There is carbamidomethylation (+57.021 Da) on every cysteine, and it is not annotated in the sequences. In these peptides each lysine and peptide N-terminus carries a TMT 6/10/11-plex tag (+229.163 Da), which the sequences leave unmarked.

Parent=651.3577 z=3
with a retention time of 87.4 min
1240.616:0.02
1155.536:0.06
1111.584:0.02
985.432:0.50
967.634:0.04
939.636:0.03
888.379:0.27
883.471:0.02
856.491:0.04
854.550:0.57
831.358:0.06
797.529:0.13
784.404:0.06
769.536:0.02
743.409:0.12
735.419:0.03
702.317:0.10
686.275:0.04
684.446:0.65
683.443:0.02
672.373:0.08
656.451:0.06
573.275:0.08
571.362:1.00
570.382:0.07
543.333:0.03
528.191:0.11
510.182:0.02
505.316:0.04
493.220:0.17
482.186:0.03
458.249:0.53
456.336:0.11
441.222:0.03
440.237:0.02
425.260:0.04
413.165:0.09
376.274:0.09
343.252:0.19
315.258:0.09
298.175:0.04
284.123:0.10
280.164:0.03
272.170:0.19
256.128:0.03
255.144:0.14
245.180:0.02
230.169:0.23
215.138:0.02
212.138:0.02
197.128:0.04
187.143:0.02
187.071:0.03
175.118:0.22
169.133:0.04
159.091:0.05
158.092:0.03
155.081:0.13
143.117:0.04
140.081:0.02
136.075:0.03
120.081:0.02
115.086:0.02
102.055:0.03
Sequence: ILDIIGLPGEEDWPR [firm]
PTMs: only the fixed ones
Elemental formula: C87[13C]4H143N20[15N]O26
Precursor error: -5.4 ppm
Intensity explained: 84%
Bond coverage: 14 of 14
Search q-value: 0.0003
Organism: Mus musculus
Residues the ladder does not order: none
Fragment ions: y1+ at 175.118, y2+ at 272.170, y3+ at 458.249, y4+ at 573.275, y5+ at 702.317, y6+ at 831.358, y7+ at 888.379, y8+ at 985.432, y8++ at 493.220, y10+ at 1155.536, b1+ at 343.252, b2+ at 456.336, b3+ at 571.362, b4+ at 684.446, b5+ at 797.529, b6+ at 854.550, b7+ at 967.634, y1-NH3+ at 158.092, y2-NH3+ at 255.144, y3-H2O+ at 440.237, y3-NH3+ at 441.222, a1+ at 315.258, a4+ at 656.451, a5+ at 769.536, a7+ at 939.636, PG internal at 155.081, GE internal at 187.071, PGE internal at 284.123, PGEE internal at 413.165, PGEED internal at 528.191, imm. E at 102.055, imm. W at 159.091, tag ion at 230.169

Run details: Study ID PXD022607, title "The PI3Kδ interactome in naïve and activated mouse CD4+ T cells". Sample from Mus musculus. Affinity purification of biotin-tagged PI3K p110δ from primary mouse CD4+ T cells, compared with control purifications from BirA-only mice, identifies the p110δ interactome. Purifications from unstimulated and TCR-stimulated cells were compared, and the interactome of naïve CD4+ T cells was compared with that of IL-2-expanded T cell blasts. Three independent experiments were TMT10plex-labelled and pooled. Conditions of this sample: material: CD4+ T cell blasts; extract: streptavidin affinity purification; mixed: p110δ-AviTag vs control pull-down, unstimulated vs TCR-stimulated. Protein digestion was performed with trypsin. Measured on Q Exactive Plus (HCD).